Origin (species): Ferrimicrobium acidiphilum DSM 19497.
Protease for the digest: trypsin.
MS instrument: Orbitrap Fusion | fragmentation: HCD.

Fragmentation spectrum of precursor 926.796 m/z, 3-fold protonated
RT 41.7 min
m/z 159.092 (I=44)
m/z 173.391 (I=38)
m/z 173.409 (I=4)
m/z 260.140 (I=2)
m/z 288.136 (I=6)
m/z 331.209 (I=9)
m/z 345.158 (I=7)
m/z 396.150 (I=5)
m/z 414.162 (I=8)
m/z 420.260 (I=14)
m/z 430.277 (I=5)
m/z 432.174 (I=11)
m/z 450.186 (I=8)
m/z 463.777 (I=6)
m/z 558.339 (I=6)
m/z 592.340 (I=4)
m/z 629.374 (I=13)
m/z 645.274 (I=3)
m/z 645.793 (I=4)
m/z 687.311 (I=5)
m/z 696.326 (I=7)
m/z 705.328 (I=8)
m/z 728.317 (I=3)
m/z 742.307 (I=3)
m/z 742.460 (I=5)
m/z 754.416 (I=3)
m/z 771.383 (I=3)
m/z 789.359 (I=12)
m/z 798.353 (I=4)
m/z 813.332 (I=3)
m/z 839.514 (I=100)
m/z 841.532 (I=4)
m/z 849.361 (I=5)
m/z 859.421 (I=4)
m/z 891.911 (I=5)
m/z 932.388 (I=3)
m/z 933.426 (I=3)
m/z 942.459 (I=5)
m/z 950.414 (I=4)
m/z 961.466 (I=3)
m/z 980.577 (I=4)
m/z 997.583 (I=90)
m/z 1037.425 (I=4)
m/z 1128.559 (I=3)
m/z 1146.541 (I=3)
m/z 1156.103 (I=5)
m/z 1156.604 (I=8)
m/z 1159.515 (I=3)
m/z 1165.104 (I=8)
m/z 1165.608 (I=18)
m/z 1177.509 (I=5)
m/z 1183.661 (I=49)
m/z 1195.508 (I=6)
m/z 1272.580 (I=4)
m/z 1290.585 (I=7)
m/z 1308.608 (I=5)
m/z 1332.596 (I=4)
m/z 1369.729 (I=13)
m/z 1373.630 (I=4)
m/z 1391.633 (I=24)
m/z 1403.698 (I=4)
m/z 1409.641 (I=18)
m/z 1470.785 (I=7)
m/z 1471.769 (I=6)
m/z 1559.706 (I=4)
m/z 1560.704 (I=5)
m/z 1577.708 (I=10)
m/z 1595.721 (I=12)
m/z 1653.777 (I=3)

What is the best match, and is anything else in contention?
SSSTSPSGSATSGTITWWASPIAQVGVR, probability 0.99

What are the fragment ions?
331.21 y_3
430.28 y_4
558.34 y_5
629.37 y_6
742.46 y_7
839.51 y_8
420.26 y_8(2+)
463.78 y_9(2+)
997.58 y_10
1183.66 y_11
592.34 y_11(2+)
1369.73 y_12
1470.79 y_13
1165.10 y_23(2+)
450.19 b_5
849.36 b_10
950.41 b_11
1195.51 b_14
1308.61 b_15
1409.64 b_16
1595.72 b_17
1156.10 y_23-H2O(2+)
1156.60 y_23-NH3(2+)
432.17 b_5-H2O
932.39 b_11-H2O
1177.51 b_14-H2O
1290.59 b_15-H2O
1391.63 b_16-H2O
1577.71 b_17-H2O
260.14 int(TW-CO)
288.14 int(TW)
345.16 int(WAS)
159.09 immonium W
1165.61 y_23(2+) isotope

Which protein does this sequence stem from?
Putative ABC transporter-binding protein (FEAC_27220, A0A0D8FQH5), residues 38 to 65.

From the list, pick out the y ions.
y3, y4, y5, y6, y7, y8, y9, y10, y11, y12, y13 and y23.